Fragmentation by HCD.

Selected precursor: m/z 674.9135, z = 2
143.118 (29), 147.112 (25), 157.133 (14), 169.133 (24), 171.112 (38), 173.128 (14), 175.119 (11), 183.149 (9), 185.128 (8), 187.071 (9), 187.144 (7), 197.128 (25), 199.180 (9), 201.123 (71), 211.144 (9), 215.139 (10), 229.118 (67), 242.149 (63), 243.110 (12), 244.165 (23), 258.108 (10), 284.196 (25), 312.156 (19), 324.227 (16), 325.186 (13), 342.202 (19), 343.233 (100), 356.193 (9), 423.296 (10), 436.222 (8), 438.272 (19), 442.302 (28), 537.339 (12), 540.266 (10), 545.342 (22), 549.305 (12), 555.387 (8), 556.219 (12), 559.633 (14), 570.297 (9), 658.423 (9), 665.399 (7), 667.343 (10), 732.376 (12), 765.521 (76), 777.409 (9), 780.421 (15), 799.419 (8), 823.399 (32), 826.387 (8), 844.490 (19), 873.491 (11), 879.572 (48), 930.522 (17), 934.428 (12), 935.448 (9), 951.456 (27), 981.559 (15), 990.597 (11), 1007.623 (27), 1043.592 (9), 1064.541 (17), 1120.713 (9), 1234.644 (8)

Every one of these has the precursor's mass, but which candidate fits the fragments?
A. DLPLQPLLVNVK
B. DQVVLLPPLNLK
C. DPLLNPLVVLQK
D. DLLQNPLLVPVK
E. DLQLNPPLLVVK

Answer D: DLLQNPLLVPVK. Per candidate, the matched b and y ions number 4 for A, 1 for B, 1 for C, 10 for D and 5 for E.

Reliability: near certain
Peak assignments: 343.233 y3, 765.521 y7, 201.123 a2, 229.118 b2, 879.572 y8, 442.302 y4, 1007.623 y9, 147.112 y1, 342.202 b3, 438.272 int. NPLL, 324.227 int. PLL, 325.186 int. NPL, 990.597 y9-NH3, 423.296 int. PLLV, 1120.713 y10, 356.193 int. LQN, 777.409 b7-NH3, 555.387 y5